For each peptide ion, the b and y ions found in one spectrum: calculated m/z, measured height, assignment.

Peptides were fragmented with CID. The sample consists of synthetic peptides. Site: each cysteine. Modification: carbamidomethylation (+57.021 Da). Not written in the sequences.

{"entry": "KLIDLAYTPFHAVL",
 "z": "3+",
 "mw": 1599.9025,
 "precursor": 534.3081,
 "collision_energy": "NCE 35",
 "m_z": [231.1703, 242.1863, 292.1943, 302.2074, 327.7129, 342.1974, 355.2704, 392.7213, 409.2445, 439.2664, 459.7684, 470.2973, 474.2529, 508.2948, 566.3135, 581.8290, 583.3813, 586.3348, 650.3585, 654.4185, 680.3690, 683.3875, 685.8770, 735.4112, 784.4352, 817.4818, 918.5295, 947.4985],
 "intensity": [1, 1, 1, 1, 2, 8, 1, 5, 3, 1, 13, 1, 6, 1, 1, 1, 2, 1, 1, 8, 1, 18, 7, 100, 4, 5, 3, 1],
 "ion": ["y2", "b2", "b5^2", "y3", "b6^2", "y6^2", "b3", "y7^2", "b7^2", "y4", "b8^2", "b4", "y8^2", "b9^2", "y10^2", "b10^2", "b5", "y5", "b11^2", "b6", "y12^2", "y6", "b12^2", "b13^2", "y7", "b7", "b8", "y8"]}

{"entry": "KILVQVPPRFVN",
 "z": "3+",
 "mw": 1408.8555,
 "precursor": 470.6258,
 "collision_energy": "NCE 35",
 "m_z": [133.0608, 178.1388, 232.1292, 242.1863, 268.1530, 291.7023, 341.2365, 355.2704, 365.2057, 379.1976, 389.7629, 414.7400, 438.2893, 454.3388, 516.3398, 528.3035, 535.2987, 582.3973, 589.8740, 632.3515, 639.4083, 641.3875, 681.4658, 729.4042, 778.5186, 828.4727, 875.5713, 956.5312, 1031.6724],
 "intensity": [1, 1, 1, 3, 1, 13, 31, 5, 100, 3, 7, 12, 6, 31, 20, 2, 7, 35, 2, 12, 31, 6, 40, 47, 1, 4, 1, 1, 1],
 "ion": ["y1", "b3^2", "y2", "b2", "y4^2", "b5^2", "b6^2", "b3", "y6^2", "y3", "b7^2", "y7^2", "b8^2", "b4", "b9^2", "y9^2", "y4", "b5", "b10^2", "y5", "b11^2", "y11^2", "b6", "y6", "b7", "y7", "b8", "y8", "b9"]}

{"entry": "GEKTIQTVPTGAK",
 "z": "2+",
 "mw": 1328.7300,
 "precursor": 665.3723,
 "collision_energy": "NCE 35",
 "m_z": [187.0713, 218.1499, 275.1714, 315.1663, 329.1819, 337.1976, 376.2191, 379.7058, 401.2269, 416.2140, 429.2400, 473.2718, 477.7664, 508.2928, 529.2980, 572.3402, 592.3195, 636.8615, 657.3566, 673.3879, 758.4043, 801.4465, 857.4727, 914.5306, 954.5255, 1015.5782, 1055.5731, 1112.5946, 1143.6732, 1183.6317],
 "intensity": [1, 1, 4, 10, 1, 1, 3, 1, 1, 16, 1, 100, 1, 1, 26, 56, 2, 3, 20, 26, 6, 66, 38, 54, 2, 64, 2, 2, 1, 8],
 "ion": ["b2", "y2", "y3", "b3", "b6^2", "y7^2", "y4", "b7^2", "y8^2", "b4", "b8^2", "y5", "b9^2", "y10^2", "b5", "y6", "b12^2", "y12^2", "b6", "y7", "b7", "y8", "b8", "y9", "b9", "y10", "b10", "b11", "y11", "b12"]}

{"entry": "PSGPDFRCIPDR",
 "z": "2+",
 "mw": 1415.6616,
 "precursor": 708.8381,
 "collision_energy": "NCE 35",
 "m_z": [242.1135, 290.1459, 339.1663, 379.1850, 387.1987, 454.1932, 459.2003, 482.2451, 500.2827, 515.7424, 539.7585, 564.2687, 588.2849, 601.2617, 616.7957, 621.7822, 660.3117, 660.3134, 757.3628, 816.4145, 917.3934, 963.4829, 1030.4774, 1078.5099, 1127.5303, 1175.5626, 1232.5841, 1242.5571, 1319.6161],
 "intensity": [1, 1, 2, 1, 13, 17, 1, 100, 6, 1, 1, 1, 4, 1, 22, 2, 17, 17, 5, 1, 3, 17, 11, 1, 1, 1, 1, 56, 1],
 "ion": ["b3", "y2", "b4", "b7^2", "y3", "b5", "b8^2", "y7^2", "y4", "b9^2", "y8^2", "b10^2", "y9^2", "b6", "y10^2", "b11^2", "y11^2", "y5", "b7", "y6", "b8", "y7", "b9", "y8", "b10", "y9", "y10", "b11", "y11"]}

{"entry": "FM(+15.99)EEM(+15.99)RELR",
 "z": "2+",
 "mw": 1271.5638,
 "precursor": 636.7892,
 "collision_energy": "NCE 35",
 "m_z": [287.1770, 288.2030, 295.1111, 360.6947, 417.2456, 424.1537, 425.2160, 489.7373, 493.1913, 549.7333, 553.1963, 563.2550, 573.3467, 700.2317, 720.3821, 849.4247, 856.3328, 978.4673, 985.3754, 1098.4595],
 "intensity": [1, 29, 1, 4, 1, 1, 3, 2, 1, 1, 2, 1, 100, 1, 2, 1, 1, 1, 19, 3],
 "ion": ["y4^2", "y2", "b2", "y5^2", "y3", "b3", "y6^2", "y7^2", "b7^2", "b8^2", "b4", "y8^2", "y4", "b5", "y5", "y6", "b6", "y7", "b7", "b8"]}

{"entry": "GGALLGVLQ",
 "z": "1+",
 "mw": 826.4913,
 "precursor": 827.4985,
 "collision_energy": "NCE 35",
 "m_z": [260.1605, 299.1714, 359.2289, 412.2554, 416.2504, 469.2769, 529.3344, 568.3453, 642.4185, 681.4294, 713.4556, 770.4771],
 "intensity": [2, 1, 1, 6, 4, 7, 8, 69, 5, 100, 1, 1],
 "ion": ["y2", "b4", "y3", "b5", "y4", "b6", "y5", "b7", "y6", "b8", "y7", "y8"]}

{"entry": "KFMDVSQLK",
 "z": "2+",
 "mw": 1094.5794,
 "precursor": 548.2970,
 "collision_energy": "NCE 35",
 "m_z": [260.1969, 276.1707, 311.1569, 345.1951, 388.2554, 407.2112, 410.7153, 418.7022, 475.2442, 475.2875, 484.2495, 522.2381, 574.3559, 621.3065, 689.3828, 708.3385, 820.4233, 836.3971, 949.4811, 967.4918],
 "intensity": [4, 7, 1, 1, 2, 3, 1, 1, 12, 12, 3, 20, 30, 6, 18, 2, 57, 7, 14, 100],
 "ion": ["y2", "b2", "b5^2", "y6^2", "y3", "b3", "y7^2", "b7^2", "b8^2", "y4", "y8^2", "b4", "y5", "b5", "y6", "b6", "y7", "b7", "b8", "y8"]}

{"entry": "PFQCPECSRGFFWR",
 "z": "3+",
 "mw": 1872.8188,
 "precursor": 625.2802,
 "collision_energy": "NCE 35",
 "m_z": [175.1190, 181.1028, 245.1284, 254.6370, 328.1712, 361.1983, 373.1870, 434.7325, 478.2485, 508.2667, 533.2177, 558.2638, 581.7421, 610.2528, 630.2704, 655.3351, 671.3115, 683.7870, 712.3566, 751.3268, 757.3212, 759.3130, 815.3561, 850.3608, 888.8903, 919.3437, 955.4897, 1006.3757, 1115.5204, 1162.4768, 1244.5630, 1341.6157, 1513.6351],
 "intensity": [1, 1, 8, 1, 1, 1, 7, 1, 1, 1, 5, 4, 2, 1, 1, 1, 48, 1, 2, 63, 1, 1, 100, 1, 37, 1, 1, 1, 1, 1, 1, 1, 1],
 "ion": ["y1", "y2^2", "b2", "y3^2", "y4^2", "y2", "b3", "y6^2", "y7^2", "y3", "b4", "y8^2", "b9^2", "b10^2", "b5", "y4", "y10^2", "b11^2", "y5", "y11^2", "b12^2", "b6", "y12^2", "b13^2", "y13^2", "b7", "y7", "b8", "y8", "b9", "y9", "y10", "b12"]}